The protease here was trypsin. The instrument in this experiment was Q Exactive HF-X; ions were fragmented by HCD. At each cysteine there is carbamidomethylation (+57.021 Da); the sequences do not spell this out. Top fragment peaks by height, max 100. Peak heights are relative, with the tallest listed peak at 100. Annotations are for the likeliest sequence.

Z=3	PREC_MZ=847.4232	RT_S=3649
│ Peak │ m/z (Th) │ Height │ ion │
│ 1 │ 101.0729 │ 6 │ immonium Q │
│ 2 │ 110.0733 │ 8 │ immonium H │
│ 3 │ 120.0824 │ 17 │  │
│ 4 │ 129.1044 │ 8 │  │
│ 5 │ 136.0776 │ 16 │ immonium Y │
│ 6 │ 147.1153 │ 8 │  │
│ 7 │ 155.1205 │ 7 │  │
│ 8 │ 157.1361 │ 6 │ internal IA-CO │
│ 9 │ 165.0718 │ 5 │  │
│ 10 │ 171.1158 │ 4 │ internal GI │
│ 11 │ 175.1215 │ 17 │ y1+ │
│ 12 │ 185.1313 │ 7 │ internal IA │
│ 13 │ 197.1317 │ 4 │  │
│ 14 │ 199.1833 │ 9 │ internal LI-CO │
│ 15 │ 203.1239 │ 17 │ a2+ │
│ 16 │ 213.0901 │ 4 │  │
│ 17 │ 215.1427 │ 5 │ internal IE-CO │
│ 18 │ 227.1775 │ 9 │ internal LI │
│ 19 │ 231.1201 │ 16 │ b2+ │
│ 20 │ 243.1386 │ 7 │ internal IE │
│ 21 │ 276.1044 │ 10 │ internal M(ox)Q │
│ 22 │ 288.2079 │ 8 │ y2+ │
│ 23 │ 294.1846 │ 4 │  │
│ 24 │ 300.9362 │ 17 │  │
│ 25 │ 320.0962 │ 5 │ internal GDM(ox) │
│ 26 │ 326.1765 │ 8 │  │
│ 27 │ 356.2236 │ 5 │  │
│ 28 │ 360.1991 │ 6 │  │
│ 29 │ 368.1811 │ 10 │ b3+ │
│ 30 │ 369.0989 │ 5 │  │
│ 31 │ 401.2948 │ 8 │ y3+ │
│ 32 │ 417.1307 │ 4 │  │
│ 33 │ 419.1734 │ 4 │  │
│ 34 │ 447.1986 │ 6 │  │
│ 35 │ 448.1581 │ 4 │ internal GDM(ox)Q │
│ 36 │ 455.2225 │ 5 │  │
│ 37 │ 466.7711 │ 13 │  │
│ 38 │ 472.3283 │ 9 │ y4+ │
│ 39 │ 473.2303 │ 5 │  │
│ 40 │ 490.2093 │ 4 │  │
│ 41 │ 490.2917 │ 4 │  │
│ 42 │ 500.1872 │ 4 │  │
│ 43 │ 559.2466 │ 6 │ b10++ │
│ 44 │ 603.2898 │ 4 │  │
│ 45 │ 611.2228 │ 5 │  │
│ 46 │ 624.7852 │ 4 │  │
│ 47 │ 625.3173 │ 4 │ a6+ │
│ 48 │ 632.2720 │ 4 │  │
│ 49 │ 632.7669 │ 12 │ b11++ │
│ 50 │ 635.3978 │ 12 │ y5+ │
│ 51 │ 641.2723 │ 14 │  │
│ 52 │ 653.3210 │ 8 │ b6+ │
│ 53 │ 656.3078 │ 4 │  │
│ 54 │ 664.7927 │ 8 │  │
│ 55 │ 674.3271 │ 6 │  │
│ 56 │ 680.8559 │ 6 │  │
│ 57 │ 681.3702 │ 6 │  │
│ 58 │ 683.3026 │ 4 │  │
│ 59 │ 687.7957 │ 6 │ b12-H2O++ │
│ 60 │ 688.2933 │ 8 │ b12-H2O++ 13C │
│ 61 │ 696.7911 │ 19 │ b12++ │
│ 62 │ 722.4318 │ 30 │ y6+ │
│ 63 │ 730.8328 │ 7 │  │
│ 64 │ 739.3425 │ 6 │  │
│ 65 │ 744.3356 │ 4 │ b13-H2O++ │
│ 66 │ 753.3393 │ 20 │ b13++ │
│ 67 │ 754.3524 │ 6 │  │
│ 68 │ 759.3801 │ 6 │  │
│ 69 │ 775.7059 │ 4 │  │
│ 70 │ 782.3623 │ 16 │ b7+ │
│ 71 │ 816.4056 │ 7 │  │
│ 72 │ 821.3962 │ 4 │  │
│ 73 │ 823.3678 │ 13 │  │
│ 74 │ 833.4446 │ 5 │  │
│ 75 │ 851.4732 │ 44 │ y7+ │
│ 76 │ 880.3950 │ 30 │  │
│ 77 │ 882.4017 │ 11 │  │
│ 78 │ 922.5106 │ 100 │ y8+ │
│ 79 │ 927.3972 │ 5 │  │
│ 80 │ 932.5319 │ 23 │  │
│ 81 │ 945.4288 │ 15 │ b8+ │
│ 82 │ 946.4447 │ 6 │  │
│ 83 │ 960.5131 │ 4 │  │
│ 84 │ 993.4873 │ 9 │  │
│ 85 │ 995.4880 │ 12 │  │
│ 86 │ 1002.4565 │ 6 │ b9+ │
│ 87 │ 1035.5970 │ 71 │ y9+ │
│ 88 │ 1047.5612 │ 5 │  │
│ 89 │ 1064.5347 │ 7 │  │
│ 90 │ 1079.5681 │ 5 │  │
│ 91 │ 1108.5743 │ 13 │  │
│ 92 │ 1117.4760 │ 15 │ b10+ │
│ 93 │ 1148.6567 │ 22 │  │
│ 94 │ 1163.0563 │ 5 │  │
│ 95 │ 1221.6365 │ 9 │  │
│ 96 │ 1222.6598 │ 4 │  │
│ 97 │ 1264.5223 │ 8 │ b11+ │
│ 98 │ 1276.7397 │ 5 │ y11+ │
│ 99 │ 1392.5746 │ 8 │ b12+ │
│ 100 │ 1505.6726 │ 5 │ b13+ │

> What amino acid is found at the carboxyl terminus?
Residue: arginine (R).

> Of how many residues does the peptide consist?
22 amino acid residues.

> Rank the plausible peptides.
MVHN(deam)GIEYGDM(ox)QLIAESYALLR, strong